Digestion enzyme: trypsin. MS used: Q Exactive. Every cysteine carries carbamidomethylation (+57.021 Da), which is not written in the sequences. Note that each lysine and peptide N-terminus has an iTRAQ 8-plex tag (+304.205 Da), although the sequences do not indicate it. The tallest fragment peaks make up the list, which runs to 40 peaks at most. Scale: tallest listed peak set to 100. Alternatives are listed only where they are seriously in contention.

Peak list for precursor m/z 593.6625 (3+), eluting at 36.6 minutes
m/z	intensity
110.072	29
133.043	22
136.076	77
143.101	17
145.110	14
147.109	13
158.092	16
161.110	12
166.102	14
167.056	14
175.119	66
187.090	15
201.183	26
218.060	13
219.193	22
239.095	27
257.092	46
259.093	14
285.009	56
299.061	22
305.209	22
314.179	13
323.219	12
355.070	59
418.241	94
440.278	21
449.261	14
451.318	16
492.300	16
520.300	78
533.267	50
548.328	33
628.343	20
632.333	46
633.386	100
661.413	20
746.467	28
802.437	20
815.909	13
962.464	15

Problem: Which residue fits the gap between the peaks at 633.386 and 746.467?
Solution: Delta = 113.081; match: leucine or isoleucine (L/I) (residue mass 113.084).

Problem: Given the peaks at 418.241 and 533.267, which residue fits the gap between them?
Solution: Measured gap 115.026 versus residue mass 115.027: a match to asparagine (N) with deamidation.

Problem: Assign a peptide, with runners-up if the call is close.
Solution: SGALLACGIVN(+0.98)SGVR (99%)

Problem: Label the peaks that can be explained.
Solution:
ion	m/z
imm C(cam)	133.043
y1-NH3	158.092
y1	175.119
internal-CG	218.060
intact tag	305.209
y3-NH3	314.179
y4	418.241
b2	449.261
a3	492.300
b3	520.300
y5	533.267
y6	632.333
b4	633.386
b5	746.467
y8	802.437
y9	962.464

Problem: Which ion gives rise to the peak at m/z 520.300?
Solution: The peak at m/z 520.300 is assigned to b3, which represents the first 3 residues (SGA), charge 1+.

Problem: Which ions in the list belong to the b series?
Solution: b2, b3, b4 and b5.

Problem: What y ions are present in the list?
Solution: y1, y4, y5, y6, y8 and y9.

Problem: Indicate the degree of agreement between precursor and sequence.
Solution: The deviation from the calculated m/z of 593.6627 is -0.4 ppm.